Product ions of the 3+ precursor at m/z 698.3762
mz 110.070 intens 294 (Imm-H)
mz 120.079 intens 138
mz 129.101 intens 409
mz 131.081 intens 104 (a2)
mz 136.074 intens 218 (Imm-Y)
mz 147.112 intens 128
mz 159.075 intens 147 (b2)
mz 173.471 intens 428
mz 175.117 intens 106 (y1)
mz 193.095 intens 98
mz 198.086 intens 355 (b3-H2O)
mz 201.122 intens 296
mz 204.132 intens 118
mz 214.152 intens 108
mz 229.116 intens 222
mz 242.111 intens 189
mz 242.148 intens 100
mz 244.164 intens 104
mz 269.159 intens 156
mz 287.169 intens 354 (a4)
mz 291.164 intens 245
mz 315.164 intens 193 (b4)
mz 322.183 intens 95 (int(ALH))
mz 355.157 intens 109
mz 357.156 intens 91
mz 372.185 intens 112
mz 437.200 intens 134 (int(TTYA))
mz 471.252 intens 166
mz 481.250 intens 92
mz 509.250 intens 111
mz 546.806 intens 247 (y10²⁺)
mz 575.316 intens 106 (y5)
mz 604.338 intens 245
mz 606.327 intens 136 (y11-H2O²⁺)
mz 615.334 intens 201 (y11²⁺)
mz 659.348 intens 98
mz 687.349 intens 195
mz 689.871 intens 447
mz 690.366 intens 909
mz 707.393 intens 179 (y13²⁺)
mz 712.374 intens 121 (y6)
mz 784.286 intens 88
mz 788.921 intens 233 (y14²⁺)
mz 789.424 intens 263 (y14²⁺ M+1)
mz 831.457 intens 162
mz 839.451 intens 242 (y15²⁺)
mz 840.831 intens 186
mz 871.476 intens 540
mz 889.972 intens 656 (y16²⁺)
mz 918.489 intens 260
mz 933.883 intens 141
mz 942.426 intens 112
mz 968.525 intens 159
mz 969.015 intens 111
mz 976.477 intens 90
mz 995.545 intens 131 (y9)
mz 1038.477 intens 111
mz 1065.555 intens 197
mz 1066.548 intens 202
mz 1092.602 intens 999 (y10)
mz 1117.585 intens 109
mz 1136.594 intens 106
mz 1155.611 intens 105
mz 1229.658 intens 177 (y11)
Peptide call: GTGVTTYALHPGLIHTELGR (0.99)
Mods: none
Theoretical neutral mass: 2092.1065 Da
Precursor mass error: +0.1 ppm
Matched intensity: 42%
Cleavages seen: 11 of 19

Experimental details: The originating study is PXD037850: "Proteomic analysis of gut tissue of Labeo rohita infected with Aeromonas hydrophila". Sample origin: Labeo rohita. The sample: material: intestine tissue; treatment: vehicle (PBS injection); time: 48 hours post infection. The enzyme used for digestion was trypsin. The instrument was Orbitrap Fusion, and the fragmentation method was HCD.